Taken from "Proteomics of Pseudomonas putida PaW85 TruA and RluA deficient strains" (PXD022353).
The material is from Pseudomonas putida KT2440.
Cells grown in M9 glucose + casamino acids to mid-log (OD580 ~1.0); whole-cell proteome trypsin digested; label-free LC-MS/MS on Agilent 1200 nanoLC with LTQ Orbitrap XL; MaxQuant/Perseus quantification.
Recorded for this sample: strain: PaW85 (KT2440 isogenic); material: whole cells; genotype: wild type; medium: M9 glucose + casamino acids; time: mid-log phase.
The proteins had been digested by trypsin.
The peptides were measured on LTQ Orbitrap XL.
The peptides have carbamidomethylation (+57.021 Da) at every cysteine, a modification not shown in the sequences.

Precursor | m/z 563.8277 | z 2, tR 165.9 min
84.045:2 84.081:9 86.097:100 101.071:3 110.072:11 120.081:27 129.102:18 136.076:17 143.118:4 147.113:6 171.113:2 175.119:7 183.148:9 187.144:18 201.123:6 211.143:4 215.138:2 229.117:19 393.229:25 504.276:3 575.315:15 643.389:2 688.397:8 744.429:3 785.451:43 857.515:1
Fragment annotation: y_1 175.119 | y_4 504.276 | y_5 575.315 | y_6 688.397 | y_7 785.451 | y_7^2 393.229 | b_2 229.117 | a_2 201.123 | internal LP-CO 183.148 | internal LP 211.143 | imm E-H2O 84.045 | imm L/I 86.097
Proposed peptides:
1) LDLPLASIER, almost certain, 99%
Modifications: none | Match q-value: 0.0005 | Residues whose order the peaks leave open: L1-D2, S7-E9